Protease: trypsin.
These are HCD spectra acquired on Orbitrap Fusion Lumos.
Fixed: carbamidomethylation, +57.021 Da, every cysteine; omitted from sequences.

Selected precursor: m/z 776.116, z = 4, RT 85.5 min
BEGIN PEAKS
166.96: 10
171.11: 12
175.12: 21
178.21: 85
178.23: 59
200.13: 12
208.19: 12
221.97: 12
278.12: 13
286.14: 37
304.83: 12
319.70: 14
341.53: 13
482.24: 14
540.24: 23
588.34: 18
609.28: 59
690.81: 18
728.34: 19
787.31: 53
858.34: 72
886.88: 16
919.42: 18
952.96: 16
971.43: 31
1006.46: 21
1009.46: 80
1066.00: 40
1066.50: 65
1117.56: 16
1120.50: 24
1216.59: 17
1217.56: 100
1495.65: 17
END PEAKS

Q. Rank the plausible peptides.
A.
1) GLDVEDVK[+114.0429]FVINYDYPNSSEDYIHR (very strong)

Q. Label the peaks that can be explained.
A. 171.11 is b2 | 175.12 is y1 | 286.14 is b3 | 609.28 is y10²⁺ | 690.81 is y11²⁺ | 728.34 is b7 | 886.88 is y14²⁺ | 919.42 is y7 | 1006.46 is y8 | 1066.50 is y17²⁺ | 1117.56 is b9 | 1120.50 is y9 | 1217.56 is y10 | 1495.65 is y12

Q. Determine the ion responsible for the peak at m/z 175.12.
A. The peak at m/z 175.12 is the ion y1, which here means the last residue (R), charge 1+.

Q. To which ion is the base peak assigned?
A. The peak at m/z 1217.56 is y10: the last 10 residues (PNSSEDYIHR), charge 1+.